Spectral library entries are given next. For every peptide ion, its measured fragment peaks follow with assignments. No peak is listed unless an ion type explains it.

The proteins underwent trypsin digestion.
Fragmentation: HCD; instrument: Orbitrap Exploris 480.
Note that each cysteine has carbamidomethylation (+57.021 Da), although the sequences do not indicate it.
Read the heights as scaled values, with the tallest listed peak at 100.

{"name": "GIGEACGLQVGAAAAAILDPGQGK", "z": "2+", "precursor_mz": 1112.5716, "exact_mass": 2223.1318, "peak_mz": [129.103, 143.118, 171.113, 187.072, 204.134, 218.059, 228.134, 258.109, 283.140, 289.095, 331.143, 332.193, 340.162, 357.178, 389.216, 410.200, 428.216, 459.202, 469.242, 486.267, 560.250, 570.231, 588.243, 601.294, 645.261, 714.378, 730.354, 740.338, 758.352, 827.464, 868.398, 886.408, 898.500, 967.467, 968.457, 969.537, 985.473, 1040.573, 1182.649, 1239.668, 1338.739, 1449.774, 1466.800, 1636.899], "rel_int": [2, 5, 4, 3, 4, 2, 3, 4, 6, 2, 4, 2, 2, 3, 4, 2, 2, 5, 4, 100, 3, 3, 5, 15, 3, 11, 4, 5, 5, 7, 3, 5, 7, 3, 2, 7, 5, 8, 4, 23, 10, 4, 6, 3], "annotation": ["y1-H2O+", "a2+", "b2+", "GE internal", "y2+", "CG internal", "b3+", "GEA internal", "PGQ internal", "ACG internal", "CGL internal", "y3+", "PGQG internal", "b4+", "y4+", "b5-H2O+", "b5+", "CGLQ internal", "y5-NH3+", "y5+", "a6+", "b6-H2O+", "b6+", "y6+", "b7+", "y7+", "a8+", "b8-H2O+", "b8+", "y8+", "b9-H2O+", "b9+", "y9+", "b10-H2O+", "b10-NH3+", "y10+", "b10+", "y11+", "y13+", "y14+", "y15+", "y16-NH3+", "y16+", "y18+"]}
Assignment confidence: 99%

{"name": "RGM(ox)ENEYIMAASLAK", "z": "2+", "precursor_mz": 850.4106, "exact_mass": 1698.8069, "peak_mz": [129.102, 130.086, 136.076, 147.113, 200.139, 201.124, 218.150, 331.234, 418.266, 448.682, 489.304, 505.224, 560.341, 570.744, 606.257, 691.383, 733.290, 786.453, 818.412, 818.913, 832.355, 841.898, 896.357, 945.441, 1009.440, 1076.484, 1140.481, 1147.522, 1211.523, 1218.555, 1282.564, 1305.585, 1351.580, 1369.586, 1418.680, 1454.670, 1482.669, 1483.675, 1489.716, 1553.709], "rel_int": [39, 19, 10, 36, 9, 7, 45, 13, 17, 10, 10, 20, 7, 15, 17, 6, 10, 17, 88, 100, 7, 8, 22, 15, 40, 8, 15, 7, 8, 10, 6, 12, 10, 12, 7, 6, 6, 7, 10, 6], "annotation": ["y1-H2O+", "y1-NH3+", "Imm-Y", "y1+", "y2-H2O+", "y2-NH3+", "y2+", "y3+", "y4+", "b7++", "y5+", "b8++", "y6+", "b9++", "b10++", "y7+", "b6+", "y8-H2O+", "prec-CH4SO++", "prec-CH4SO++ isotope", "b7-CH4SO+", "prec-NH3++", "b7+", "b8-CH4SO+", "b8+", "b9-CH4SO+", "b9+", "b10-CH4SO+", "b10+", "b11-CH4SO+", "b11+", "b12-CH4SO+", "b12-H2O+", "b12+", "b13-CH4SO+", "a13+", "b13+", "b13+ isotope", "b14-CH4SO+", "b14+"]}
Assignment confidence: 99%

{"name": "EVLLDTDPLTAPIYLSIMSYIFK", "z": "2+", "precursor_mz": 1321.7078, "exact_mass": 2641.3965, "peak_mz": [183.149, 199.180, 201.123, 211.108, 211.144, 217.082, 227.175, 229.118, 294.181, 312.193, 314.097, 324.192, 330.165, 332.109, 342.202, 374.209, 407.266, 437.276, 443.250, 445.191, 455.286, 487.292, 552.305, 574.328, 653.354, 657.360, 671.362, 786.387, 788.401, 901.484, 988.517, 1101.605, 1264.665, 1474.803, 1545.839, 1646.893, 1759.968, 1857.023, 1972.043, 2188.134, 2189.120], "rel_int": [14, 14, 34, 11, 14, 8, 14, 89, 25, 11, 5, 25, 8, 6, 99, 9, 8, 10, 5, 23, 12, 10, 6, 7, 9, 18, 6, 13, 24, 12, 24, 12, 16, 100, 39, 24, 5, 61, 10, 5, 8], "annotation": ["PL-CO internal", "LL-CO internal", "a2+", "b2-H2O+", "PL internal", "DT internal", "LL internal", "b2+", "y2+", "PLT internal", "DTD-H2O internal", "b3-H2O+", "LDT internal", "DTD internal", "b3+", "PIY internal", "y3+", "b4-H2O+", "LLDT internal", "LDTD internal", "b4+", "PIYL internal", "b5-H2O+", "PIYLS internal", "b6-H2O+", "y5+", "b6+", "b7+", "y6+", "y7+", "y8+", "y9+", "y10+", "y12+", "y13+", "y14+", "y15+", "y16+", "y17+", "y19+", "y19+ isotope"]}
Assignment confidence: 99%

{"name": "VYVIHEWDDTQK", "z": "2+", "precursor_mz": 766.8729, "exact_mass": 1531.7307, "peak_mz": [129.102, 130.086, 136.076, 147.113, 230.114, 235.144, 239.114, 251.150, 257.160, 258.144, 263.139, 267.108, 275.172, 350.216, 362.207, 376.219, 380.194, 453.190, 475.293, 479.261, 491.248, 529.730, 568.213, 577.271, 584.355, 586.273, 606.271, 612.349, 635.805, 713.395, 717.338, 741.395, 758.366, 775.319, 792.353, 903.386, 921.395, 927.475, 1040.446, 1041.435, 1042.489, 1058.452, 1154.511, 1157.521, 1171.537, 1240.566, 1258.570, 1270.608, 1386.631], "rel_int": [21, 12, 26, 17, 4, 54, 3, 8, 7, 9, 100, 10, 7, 5, 38, 17, 6, 2, 4, 4, 12, 33, 7, 3, 8, 14, 6, 10, 10, 3, 8, 13, 2, 3, 26, 6, 37, 4, 6, 4, 5, 55, 2, 10, 28, 5, 4, 14, 2], "annotation": ["y1-H2O+", "y1-NH3+", "Imm-Y", "y1+", "TQ internal", "a2+", "HE-CO internal", "IH internal", "y2-H2O+", "y2-NH3+", "b2+", "HE internal", "y2+", "VIH internal", "b3+", "y3+", "IHE internal", "HEW internal", "b4+", "VIHE internal", "y4+", "y8++", "HEWD internal", "y9-H2O++", "a5+", "y9++", "y5+", "b5+", "y10++", "a6+", "y11++", "b6+", "prec-NH3++", "y6-NH3+", "y6+", "y7-H2O+", "y7+", "b7+", "y8-H2O+", "y8-NH3+", "b8+", "y8+", "y9-NH3+", "b9+", "y9+", "b10-H2O+", "b10+", "y10+", "b11+"]}
Assignment confidence: 99%

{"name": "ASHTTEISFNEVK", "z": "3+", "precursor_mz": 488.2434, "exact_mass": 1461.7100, "peak_mz": [120.081, 129.102, 130.086, 147.113, 173.129, 201.124, 207.113, 216.099, 225.099, 226.083, 229.120, 235.108, 239.114, 240.613, 244.092, 246.181, 262.119, 278.126, 296.134, 314.139, 343.161, 349.153, 357.215, 375.224, 379.172, 391.162, 397.183, 469.204, 472.239, 478.190, 480.220, 498.227, 599.278, 609.262, 627.273, 636.334, 705.357, 722.343, 723.367, 740.357, 836.453], "rel_int": [53, 30, 14, 29, 7, 10, 39, 4, 8, 7, 5, 12, 7, 4, 32, 28, 10, 13, 25, 6, 11, 9, 14, 13, 5, 16, 20, 8, 11, 18, 24, 13, 8, 49, 68, 48, 5, 7, 100, 8, 5], "annotation": ["Imm-F", "y1-H2O+", "y1-NH3+", "y1+", "IS-CO internal", "IS internal", "SF-CO internal", "NE-CO internal", "SH internal", "NE-H2O internal", "EV internal", "SF internal", "HT internal", "b5-H2O++", "NE internal", "y2+", "FN internal", "b3-H2O+", "b3+", "b6++", "NEV internal", "SFN internal", "y3-H2O+", "y3+", "b4-H2O+", "FNE internal", "b4+", "HTTE internal", "y4-NH3+", "SFNE internal", "b5-H2O+", "b5+", "a6+", "b6-H2O+", "b6+", "y5+", "y6-H2O+", "b7-H2O+", "y6+", "b7+", "y7+"]}
Assignment confidence: 99%